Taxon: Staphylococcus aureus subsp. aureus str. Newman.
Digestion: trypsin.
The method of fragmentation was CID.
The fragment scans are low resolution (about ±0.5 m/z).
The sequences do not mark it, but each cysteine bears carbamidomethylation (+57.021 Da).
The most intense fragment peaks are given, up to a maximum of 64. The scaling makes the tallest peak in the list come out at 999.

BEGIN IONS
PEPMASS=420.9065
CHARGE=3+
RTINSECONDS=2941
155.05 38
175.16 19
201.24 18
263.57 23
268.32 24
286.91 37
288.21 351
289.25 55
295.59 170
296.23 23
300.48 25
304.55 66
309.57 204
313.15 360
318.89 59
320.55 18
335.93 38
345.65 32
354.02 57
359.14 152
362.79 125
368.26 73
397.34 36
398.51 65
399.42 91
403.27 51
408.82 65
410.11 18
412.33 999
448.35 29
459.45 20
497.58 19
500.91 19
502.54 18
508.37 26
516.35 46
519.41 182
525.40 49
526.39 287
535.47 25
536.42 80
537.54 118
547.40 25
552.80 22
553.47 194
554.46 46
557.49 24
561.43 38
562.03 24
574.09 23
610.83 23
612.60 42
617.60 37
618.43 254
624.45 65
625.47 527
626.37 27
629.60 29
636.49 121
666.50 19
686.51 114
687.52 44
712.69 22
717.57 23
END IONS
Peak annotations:
268.32  y2
313.15  y5^2
362.79  y6^2
397.34  y3
398.51  y7^2
448.35  b4-18
519.41  b5-18
526.39  y4
537.54  b5
618.43  b6-18
625.47  y5
626.37  y5+i
636.49  b6
Leading candidate: EK[+8.0142]AEAVVEEIK[+8.0142] - 99%
Formula: C42[13C]12H93N9[15N]4O20
Precursor mass error: +2.6 ppm
Bonds covered: 6 of 10
Protein: 3-oxoacyl-[acyl-carrier-protein] reductase FabG (fabG, P0A0H9)
Protein's organism: Staphylococcus aureus